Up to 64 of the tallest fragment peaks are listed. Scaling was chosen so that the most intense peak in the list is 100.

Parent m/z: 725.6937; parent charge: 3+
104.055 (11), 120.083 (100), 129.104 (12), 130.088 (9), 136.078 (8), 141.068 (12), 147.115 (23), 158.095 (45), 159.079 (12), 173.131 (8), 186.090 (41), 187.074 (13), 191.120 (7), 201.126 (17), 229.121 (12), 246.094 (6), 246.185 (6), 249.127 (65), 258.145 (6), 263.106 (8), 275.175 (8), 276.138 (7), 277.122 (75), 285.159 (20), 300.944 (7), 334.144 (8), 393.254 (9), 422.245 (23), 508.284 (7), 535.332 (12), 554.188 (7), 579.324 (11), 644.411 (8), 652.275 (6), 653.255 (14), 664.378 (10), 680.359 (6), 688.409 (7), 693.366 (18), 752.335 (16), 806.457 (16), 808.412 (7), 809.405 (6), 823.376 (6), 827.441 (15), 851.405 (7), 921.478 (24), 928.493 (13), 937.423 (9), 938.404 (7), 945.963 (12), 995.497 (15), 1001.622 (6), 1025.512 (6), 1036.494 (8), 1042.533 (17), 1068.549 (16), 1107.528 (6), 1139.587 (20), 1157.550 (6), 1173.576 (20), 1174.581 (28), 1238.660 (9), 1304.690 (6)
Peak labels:
y1	147.115
y2	246.185
y3	393.254
y4	508.284
y5	579.324
y6	693.366
y7	806.457
y8	921.478
y9	1068.549
y10	1139.587
y11	1238.660
y17^2+	945.963
y18^2+	995.497
b2	186.090
b3	285.159
b9	937.423
b10	1036.494
b11	1107.528
y1-H2O	129.104
y1-NH3	130.088
a2	158.095
internal AD-CO	159.079
internal AD	187.074
internal EV-CO	201.126
internal EV	229.121
internal FD	263.106
internal AFD	334.144
immonium F	120.083
Suggested sequence: NAVDN(+0.98)GHEVVAFDLNADFVK (90%)
Mods: deamidation on N5; Theoretical neutral mass: 2174.0280 Da; Protein match: Decarboxylating 6-phosphogluconate dehydrogenase (gnd, A0AB35G114); Location: 18-37; Neutral mass: 2174.059 Da

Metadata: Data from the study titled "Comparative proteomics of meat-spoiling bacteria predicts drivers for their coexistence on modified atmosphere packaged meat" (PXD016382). The sample was digested using trypsin. Fragmentation was carried out by HCD, with Q Exactive HF-X as the instrument.